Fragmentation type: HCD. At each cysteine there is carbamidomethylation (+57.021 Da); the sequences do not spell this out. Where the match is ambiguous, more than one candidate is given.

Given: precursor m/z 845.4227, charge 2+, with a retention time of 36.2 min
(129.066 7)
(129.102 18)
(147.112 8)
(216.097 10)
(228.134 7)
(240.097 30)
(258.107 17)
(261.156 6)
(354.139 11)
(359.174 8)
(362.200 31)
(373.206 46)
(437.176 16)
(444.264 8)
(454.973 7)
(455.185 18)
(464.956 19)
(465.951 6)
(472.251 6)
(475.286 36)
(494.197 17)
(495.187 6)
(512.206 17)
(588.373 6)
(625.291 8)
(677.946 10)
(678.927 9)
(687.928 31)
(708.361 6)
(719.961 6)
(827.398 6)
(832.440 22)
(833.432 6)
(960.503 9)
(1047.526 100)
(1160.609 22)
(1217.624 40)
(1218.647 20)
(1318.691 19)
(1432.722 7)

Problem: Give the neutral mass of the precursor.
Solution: 1688.831 Da. Working: subtract the proton mass 1.00728 from the m/z, then multiply by 2.

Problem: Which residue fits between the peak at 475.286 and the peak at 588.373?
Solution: Difference 113.087, in line with leucine or isoleucine (L/I) (residue mass 113.084).

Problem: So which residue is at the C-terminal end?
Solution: Lysine (K).

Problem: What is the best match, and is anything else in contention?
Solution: EQNTGISQDEILTNK (highly likely)

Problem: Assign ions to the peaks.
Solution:
y1 147.112
y2 261.156
y3 362.200
y4 475.286
y5 588.373
y7 832.440
y8 960.503
y9 1047.526
y10 1160.609
y11 1217.624
y12 1318.691
y13 1432.722
b2 258.107
y1-H2O 129.102
y13-NH3++ 708.361
b2-H2O 240.097
b3-H2O 354.139
b4-H2O 455.185
b5-H2O 512.206
b6-H2O 625.291
int(NT) 216.097

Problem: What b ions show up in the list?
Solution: b2.

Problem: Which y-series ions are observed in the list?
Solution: y1, y2, y3, y4, y5, y7, y8, y9, y10, y11, y12 and y13.